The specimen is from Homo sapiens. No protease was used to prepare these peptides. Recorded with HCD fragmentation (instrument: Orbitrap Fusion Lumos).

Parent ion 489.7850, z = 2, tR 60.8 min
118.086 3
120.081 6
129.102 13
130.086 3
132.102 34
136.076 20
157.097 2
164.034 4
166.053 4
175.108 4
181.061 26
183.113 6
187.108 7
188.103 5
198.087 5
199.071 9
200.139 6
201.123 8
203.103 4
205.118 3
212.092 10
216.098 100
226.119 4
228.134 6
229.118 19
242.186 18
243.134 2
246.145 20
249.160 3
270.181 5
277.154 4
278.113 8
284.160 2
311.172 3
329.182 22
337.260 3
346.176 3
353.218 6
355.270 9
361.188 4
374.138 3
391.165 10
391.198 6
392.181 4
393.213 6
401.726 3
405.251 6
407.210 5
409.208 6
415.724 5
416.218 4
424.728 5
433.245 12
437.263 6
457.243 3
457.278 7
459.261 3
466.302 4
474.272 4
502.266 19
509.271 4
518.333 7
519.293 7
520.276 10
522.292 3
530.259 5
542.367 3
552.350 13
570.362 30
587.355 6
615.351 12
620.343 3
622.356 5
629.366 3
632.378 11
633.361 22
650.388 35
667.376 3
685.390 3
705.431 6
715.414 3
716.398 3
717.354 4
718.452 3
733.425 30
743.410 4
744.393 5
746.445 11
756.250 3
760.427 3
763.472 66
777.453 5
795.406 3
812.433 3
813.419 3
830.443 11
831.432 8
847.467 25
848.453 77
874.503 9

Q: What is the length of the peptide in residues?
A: 8 amino acid residues.

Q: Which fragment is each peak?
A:
- 132.102: y1 +I
- 246.145: y2 +N
- 409.208: y3 +Y
- 522.292: y4 +L
- 650.388: y5 +K
- 763.472: y6 +I
- 216.098: b2 +SQ
- 329.182: b3 +I
- 457.278: b4 +K
- 570.362: b5 +L
- 733.425: b6 +Y
- 847.467: b7 +N
- 228.134: y2-H2O
- 229.118: y2-NH3
- 391.198: y3-H2O
- 392.181: y3-NH3
- 633.361: y5-NH3
- 746.445: y6-NH3
- 874.503: y7-NH3
- 198.087: b2-H2O
- 199.071: b2-NH3
- 311.172: b3-H2O
- 552.350: b5-H2O
- 715.414: b6-H2O
- 716.398: b6-NH3
- 830.443: b7-NH3
- 415.724: b7-NH3++
- 188.103: a2
- 542.367: a5
- 705.431: a6
- 242.186: int IK
- 249.160: int LY-CO
- 277.154: int LY
- 278.113: int YN
- 355.270: int IKL
- 405.251: int KLY
- 518.333: int IKLY
- 519.293: int KLYN
- 136.076: imm. Y

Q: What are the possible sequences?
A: SQIKLYNI
How sure: 0.99

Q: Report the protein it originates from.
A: Exportin-6 (XPO6, Q96QU8), residues 598 to 605.

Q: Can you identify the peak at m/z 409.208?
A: Ion y3 is the peak at m/z 409.208: the last 3 residues (YNI), charge 1+.

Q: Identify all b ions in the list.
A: b2, b3, b4, b5, b6 and b7.